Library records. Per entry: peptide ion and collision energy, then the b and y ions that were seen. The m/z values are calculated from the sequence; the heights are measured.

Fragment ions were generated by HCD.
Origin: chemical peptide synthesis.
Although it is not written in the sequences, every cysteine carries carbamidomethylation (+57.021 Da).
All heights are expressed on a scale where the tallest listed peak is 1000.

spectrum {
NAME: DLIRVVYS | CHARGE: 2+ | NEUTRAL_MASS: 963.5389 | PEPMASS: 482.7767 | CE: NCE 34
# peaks
106.050	270 y1;
229.118	140 b2;
249.655	40 b4 2+;
269.113	440 y2;
299.190	50 b5 2+;
342.202	10 b3;
348.724	20 b6 2+;
498.303	200 b4;
597.372	430 b5;
623.351	170 y5;
696.440	1000 b6;
736.435	470 y6;
859.504	240 b7
}

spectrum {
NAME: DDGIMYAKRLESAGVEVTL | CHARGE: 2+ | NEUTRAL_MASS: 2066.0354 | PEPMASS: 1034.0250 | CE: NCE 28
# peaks
132.102	30 y1;
231.061	40 b2;
233.150	180 y2;
288.083	300 b3;
332.218	40 y3;
401.167	300 b4;
532.207	140 b5;
690.335	30 b12 2+;
695.271	40 b6;
725.853	60 b13 2+;
754.364	80 b14 2+;
766.308	40 b7;
775.420	50 y8;
803.898	230 b15 2+;
833.945	50 y15 2+;
868.420	1000 b16 2+;
904.462	100 y9;
917.954	710 b17 2+;
918.998	260 y17 2+;
968.478	360 b18 2+;
976.512	140 y18 2+;
1050.504	60 b9;
1163.588	40 b10;
1173.647	80 y11;
1292.630	90 b11;
1301.742	40 y12;
1372.779	40 y13
}

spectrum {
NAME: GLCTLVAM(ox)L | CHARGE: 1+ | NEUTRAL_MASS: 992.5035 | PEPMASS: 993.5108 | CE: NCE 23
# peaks
279.137	80 y2;
350.174	160 y3;
432.191	70 b4;
449.243	280 y4;
545.275	580 b5;
562.327	150 y5;
644.344	1000 b6;
663.375	120 y6;
715.381	650 b7;
823.405	110 y7;
862.416	690 b8
}

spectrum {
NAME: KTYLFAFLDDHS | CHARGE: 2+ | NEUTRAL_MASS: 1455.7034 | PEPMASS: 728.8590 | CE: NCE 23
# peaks
230.150	290 b2;
243.109	300 y2;
358.136	470 y3;
393.213	110 b3;
473.163	240 y4;
506.297	360 b4;
586.247	220 y5;
614.288	20 y10 2+;
653.366	320 b5;
664.812	30 y11 2+;
676.338	1000 b11 2+;
724.403	230 b6;
733.315	310 y6;
804.352	390 y7;
871.471	120 b7;
951.421	400 y8;
984.555	80 b8;
1064.505	130 y9;
1099.582	190 b9;
1214.609	170 b10;
1227.568	270 y10;
1328.616	370 y11
}

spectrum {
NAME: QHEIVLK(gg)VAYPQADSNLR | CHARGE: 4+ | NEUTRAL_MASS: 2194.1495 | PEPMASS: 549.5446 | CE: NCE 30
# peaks
175.119	70 y1;
266.125	90 b2;
288.203	40 y2;
302.656	20 y5 2+;
304.164	20 b5 2+;
395.167	160 b3;
402.246	80 y3;
450.730	550 y8 2+;
481.775	50 b7 2+;
489.278	440 y4;
508.251	300 b4;
531.309	30 b8 2+;
532.262	170 y9 2+;
566.827	40 b9 2+;
604.305	700 y5;
607.320	410 b5;
648.359	110 b10 2+;
675.342	1000 y6;
696.885	30 b11 2+;
720.404	260 b6;
738.384	130 y12 2+;
794.926	50 y13 2+;
803.401	210 y7;
900.453	400 y8;
962.542	30 b7;
1063.517	50 y9;
1134.554	70 y10;
1233.622	20 y11
}

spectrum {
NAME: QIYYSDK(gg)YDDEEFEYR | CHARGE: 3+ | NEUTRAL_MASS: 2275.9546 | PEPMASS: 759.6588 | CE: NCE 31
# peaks
175.119	250 y1;
242.150	330 b2;
338.182	570 y2;
405.213	110 b3;
467.225	390 y3;
614.293	850 y4;
633.251	50 y9 2+;
743.336	730 y5;
754.320	260 y10 2+;
770.336	110 b6;
811.834	70 y11 2+;
855.350	280 y12 2+;
872.378	560 y6;
936.882	140 y13 2+;
987.405	620 y7;
1018.413	120 y14 2+;
1102.432	1000 y8;
1265.496	590 y9
}

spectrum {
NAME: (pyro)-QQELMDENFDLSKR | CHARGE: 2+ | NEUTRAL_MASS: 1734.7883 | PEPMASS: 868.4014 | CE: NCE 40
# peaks
175.119	350 y1;
240.098	1000 b2;
303.214	50 y2;
369.140	810 b3;
390.246	140 y3;
482.225	90 b4;
503.330	440 y4;
618.357	130 y5;
765.425	110 y6;
879.468	170 y7;
1008.511	210 y8;
1123.538	270 y9;
1254.578	200 y10;
1367.662	50 y11
}

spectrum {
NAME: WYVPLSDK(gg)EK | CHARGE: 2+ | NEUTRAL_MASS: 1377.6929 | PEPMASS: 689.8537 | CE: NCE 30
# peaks
147.113	30 y1;
350.150	540 b2;
449.218	90 b3;
465.748	130 y7 2+;
515.282	60 y8 2+;
518.293	40 y3;
633.320	40 y4;
720.352	80 y5;
833.436	40 y6;
930.489	1000 y7;
1029.557	190 y8;
1192.621	30 y9
}

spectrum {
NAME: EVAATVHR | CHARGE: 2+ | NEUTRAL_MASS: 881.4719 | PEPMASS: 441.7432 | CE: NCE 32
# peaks
175.119	270 y1;
229.118	170 b2;
256.651	90 y4 2+;
292.169	120 y5 2+;
300.155	60 b3;
312.178	270 y2;
327.688	120 y6 2+;
371.193	10 b4;
377.222	20 y7 2+;
411.246	260 y3;
512.294	610 y4;
583.331	500 y5;
654.368	1000 y6;
753.437	20 y7
}

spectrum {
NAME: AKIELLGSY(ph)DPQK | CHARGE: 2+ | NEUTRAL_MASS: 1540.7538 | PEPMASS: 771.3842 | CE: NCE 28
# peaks
147.113	80 y1;
200.139	270 b2;
313.223	170 b3;
372.224	660 y3;
442.266	130 b4;
487.251	40 y4;
555.350	230 b5;
668.434	320 b6;
698.331	10 b12 2+;
725.456	60 b7;
730.281	80 y5;
735.866	60 y12 2+;
812.488	40 b8;
817.313	150 y6;
874.334	1000 y7;
987.418	550 y8;
1100.502	320 y9;
1170.544	420 b10;
1229.545	250 y10;
1342.629	300 y11;
1395.656	80 b12
}

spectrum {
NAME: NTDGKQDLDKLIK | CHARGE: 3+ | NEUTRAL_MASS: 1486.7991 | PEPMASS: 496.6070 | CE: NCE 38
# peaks
147.113	1000 y1;
216.098	270 b2;
251.192	40 y4 2+;
260.197	580 y2;
308.705	40 y5 2+;
331.125	20 b3;
365.247	140 y6 2+;
373.281	310 y3;
388.146	30 b4;
422.761	20 y7 2+;
486.790	60 y8 2+;
501.376	380 y4;
516.241	20 b5;
550.837	120 y9 2+;
579.348	350 y10 2+;
614.812	10 b11 2+;
616.403	360 y5;
636.862	220 y11 2+;
644.300	20 b6;
687.385	70 y12 2+;
729.487	170 y6;
759.327	40 b7;
844.514	270 y7;
972.572	200 y8;
1157.689	20 y10
}